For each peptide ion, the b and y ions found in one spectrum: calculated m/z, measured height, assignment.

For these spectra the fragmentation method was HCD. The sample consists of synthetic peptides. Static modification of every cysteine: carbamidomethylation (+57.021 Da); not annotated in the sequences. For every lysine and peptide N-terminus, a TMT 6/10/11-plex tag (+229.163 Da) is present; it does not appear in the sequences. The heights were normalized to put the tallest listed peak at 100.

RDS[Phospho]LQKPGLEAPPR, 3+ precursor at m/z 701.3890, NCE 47
> 440.262 100 (y4)
> 175.119 71 (y1)
> 369.224 52 (y3)
> 836.462 42 (y8)
> 386.271 34 (b1)
> 501.298 26 (b2)
> 272.172 22 (y2)
> 569.304 9 (y5)
> 251.153 8 (b2(2+))
> 739.410 8 (y7)
> 682.388 5 (y6)
> 193.639 3 (b1(2+))
> 717.935 2 (y11(2+))
> 767.431 2 (b9(2+))

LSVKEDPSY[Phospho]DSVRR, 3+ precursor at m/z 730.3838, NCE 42
> 565.845 100 (b6(2+))
> 175.119 48 (y1)
> 343.254 17 (b1)
> 430.288 14 (y3)
> 517.320 13 (y4)
> 1059.462 12 (y8)
> 508.331 8 (b5(2+))
> 529.355 8 (b3)
> 530.235 7 (y8(2+))
> 443.810 5 (b4(2+))
> 1130.682 5 (b6)
> 836.915 3 (b10(2+))
> 259.164 2 (y4(2+))
> 657.887 2 (b8(2+))
> 331.220 1 (y2)
> 614.371 1 (b7(2+))
> 929.966 1 (b12(2+))

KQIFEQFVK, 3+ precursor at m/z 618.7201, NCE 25
> 616.874 100 (b6(2+))
> 690.408 88 (b7(2+))
> 552.845 87 (b5(2+))
> 414.789 62 (b3(2+))
> 475.344 60 (y2)
> 739.942 60 (b8(2+))
> 622.413 51 (y3)
> 488.323 49 (b4(2+))
> 376.276 43 (y1)
> 750.471 40 (y4)
> 1026.582 33 (y6)
> 879.514 28 (y5)
> 358.247 18 (b2(2+))
> 1104.682 8 (b5)

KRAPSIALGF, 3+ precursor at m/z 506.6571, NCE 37
> 591.890 100 (b7(2+))
> 556.371 52 (b6(2+))
> 166.086 37 (y1)
> 499.829 23 (b5(2+))
> 223.108 21 (y2)
> 648.432 17 (b8(2+))
> 676.943 17 (b9(2+))
> 407.787 3 (b3(2+))
> 1182.772 3 (b7)
> 372.268 2 (b2(2+))
> 998.651 2 (b5)
> 1111.735 2 (b6)

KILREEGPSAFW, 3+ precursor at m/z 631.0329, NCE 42
> 205.097 100 (y1)
> 734.948 99 (b9(2+))
> 614.395 43 (b6(2+))
> 642.906 33 (b7(2+))
> 352.166 28 (y2)
> 691.432 22 (b8(2+))
> 770.467 22 (b10(2+))
> 587.428 16 (b1)
> 485.352 13 (b4(2+))
> 549.874 10 (b5(2+))
> 350.760 9 (b2(2+))
> 407.302 9 (b3(2+))
> 294.218 8 (b1(2+))
> 700.512 6 (b2)
> 1284.804 6 (b7)
> 813.596 5 (b3)

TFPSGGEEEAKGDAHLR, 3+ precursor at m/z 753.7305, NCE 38
> 496.299 100 (y4)
> 331.218 85 (b1)
> 175.119 71 (y1)
> 478.286 42 (b2)
> 882.446 17 (b13(2+))
> 288.203 14 (y2)
> 891.453 12 (y15(2+))
> 425.262 9 (y3)
> 668.347 9 (y6)
> 719.393 7 (b5)
> 776.414 7 (b6)
> 905.457 7 (b7)
> 1034.499 7 (b8)
> 1163.542 7 (b9)
> 662.371 5 (b4)
> 842.926 5 (y14(2+))
> 548.825 4 (y8(2+))
> 611.326 3 (y5)
> 613.346 3 (y9(2+))
> 677.867 3 (y10(2+))
> 1025.605 3 (y7)
> 1096.642 3 (y8)
> 1234.579 3 (b10)
> 742.389 2 (y11(2+))

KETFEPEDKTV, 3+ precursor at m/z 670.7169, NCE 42
> 409.263 100 (b3(2+))
> 576.392 87 (y3)
> 358.739 86 (b2(2+))
> 547.318 64 (b5(2+))
> 917.514 62 (y6)
> 482.797 46 (b4(2+))
> 691.419 30 (y4)
> 717.879 24 (b8(2+))
> 1093.629 23 (b5)
> 587.428 22 (b1)
> 294.218 20 (b1(2+))
> 820.461 18 (y5)
> 716.471 16 (b2)
> 817.518 15 (b3)
> 595.845 12 (b6(2+))
> 660.366 11 (b7(2+))
> 964.587 11 (b4)
> 1046.557 7 (y7)
> 219.134 5 (y2)
> 1434.752 5 (b8)
> 459.261 4 (y6(2+))
> 1193.625 3 (y8)
> 1294.673 3 (y9)
> 118.086 2 (y1)
> 1319.725 2 (b7)
> 1423.715 2 (y10)